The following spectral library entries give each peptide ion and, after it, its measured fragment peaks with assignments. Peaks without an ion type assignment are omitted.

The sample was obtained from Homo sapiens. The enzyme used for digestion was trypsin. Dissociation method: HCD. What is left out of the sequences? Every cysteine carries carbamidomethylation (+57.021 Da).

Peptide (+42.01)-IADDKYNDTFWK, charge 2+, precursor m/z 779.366
moz 128.107; intensity 100; assignment a1
moz 159.092; intensity 80; assignment imm W
moz 129.102; intensity 69; assignment y1-H2O
moz 333.192; intensity 55; assignment y2
moz 209.129; intensity 49; assignment b2-H2O
moz 136.076; intensity 43; assignment imm Y
moz 147.113; intensity 42; assignment y1
moz 130.086; intensity 38; assignment y1-NH3
moz 120.081; intensity 32; assignment imm F
moz 973.443; intensity 27; assignment y7
moz 199.144; intensity 26; assignment a2
moz 581.311; intensity 21; assignment y4
moz 810.377; intensity 18; assignment y6
moz 227.140; intensity 15; assignment b2
moz 316.165; intensity 15; assignment y2-NH3
moz 1331.586; intensity 15; assignment y10
moz 244.129; intensity 10; assignment int(DK)
moz 480.260; intensity 9; assignment y3
moz 696.332; intensity 7; assignment y5
moz 959.415; intensity 7; assignment b8-H2O
moz 730.341; intensity 7; assignment b6-H2O
moz 342.166; intensity 6; assignment b3
moz 1216.560; intensity 6; assignment y9
moz 567.279; intensity 3; assignment b5-H2O
moz 334.156; intensity 3; assignment int(FW)
moz 1402.614; intensity 3; assignment y11
moz 748.349; intensity 3; assignment b6
moz 359.155; intensity 3; assignment int(DDK)
moz 955.430; intensity 3; assignment y7-H2O
moz 1101.521; intensity 3; assignment y8
moz 315.181; intensity 3; assignment y2-H2O
moz 494.187; intensity 3; assignment int(YNDT)
moz 550.231; intensity 3; assignment int(DTFW)
moz 306.161; intensity 3; assignment int(FW-CO)
P(correct): 99%